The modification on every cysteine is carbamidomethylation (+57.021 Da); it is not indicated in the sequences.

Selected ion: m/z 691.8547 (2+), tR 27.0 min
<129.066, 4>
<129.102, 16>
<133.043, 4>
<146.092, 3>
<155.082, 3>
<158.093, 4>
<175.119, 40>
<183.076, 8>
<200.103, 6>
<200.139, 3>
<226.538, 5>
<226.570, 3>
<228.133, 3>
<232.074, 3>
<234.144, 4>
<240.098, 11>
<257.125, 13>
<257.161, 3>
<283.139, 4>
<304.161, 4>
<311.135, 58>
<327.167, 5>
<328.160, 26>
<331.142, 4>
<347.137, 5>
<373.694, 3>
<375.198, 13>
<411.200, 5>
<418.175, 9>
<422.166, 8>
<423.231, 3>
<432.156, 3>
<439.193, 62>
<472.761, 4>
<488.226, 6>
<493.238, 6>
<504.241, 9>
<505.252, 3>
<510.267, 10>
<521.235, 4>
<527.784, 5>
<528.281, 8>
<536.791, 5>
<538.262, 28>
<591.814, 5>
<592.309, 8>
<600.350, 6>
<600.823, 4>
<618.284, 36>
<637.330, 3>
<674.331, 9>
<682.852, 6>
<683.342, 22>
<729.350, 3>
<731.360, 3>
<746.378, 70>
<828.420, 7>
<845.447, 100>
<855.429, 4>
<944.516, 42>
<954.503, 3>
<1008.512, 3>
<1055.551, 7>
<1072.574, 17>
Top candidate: [Gln->pyro-Glu]-QAQQVVKNEAER
Conf.: confident, 99%
Molecular formula: C57H95N19O21
Theoretical neutral mass: 1381.6950 Da
Error: -0.1 ppm
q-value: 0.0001
Precursor neutral mass: 1381.695 Da
Peak identities:
845.447 y7
746.378 y6
439.193 b4
311.135 b3
944.516 y8
175.119 y1
618.284 y5
538.262 b5
328.160 int. AQQ
683.342 p-NH3++
1072.574 y9
375.198 y3
257.125 int. QQ
510.267 a5
504.241 y4
592.309 y10-NH3++
422.166 b4-NH3
528.281 y9-NH3++
183.076 b2
828.420 y7-NH3
1055.551 y9-NH3
200.103 int. AQ
682.852 p-H2O++
536.791 y9++
527.784 y9-H2O++
411.200 a4
591.814 y10-H2O++
283.139 a3
472.761 y8++
304.161 y2
521.235 b5-NH3
158.093 y1-NH3
600.823 y10++
729.350 y6-NH3
200.139 int. QV-CO
228.133 int. QV
637.330 b6
155.082 a2
423.231 y7++
1008.512 b9
373.694 y6++

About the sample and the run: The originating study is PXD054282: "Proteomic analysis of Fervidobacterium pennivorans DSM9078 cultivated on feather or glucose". The origin of the sample is Fervidobacterium pennivorans DSM 9078. Recorded for this sample: strain: DSM 9078; genome: CP003260. Proteins were cut into peptides with trypsin. Acquisition instrument: Orbitrap Exploris 480.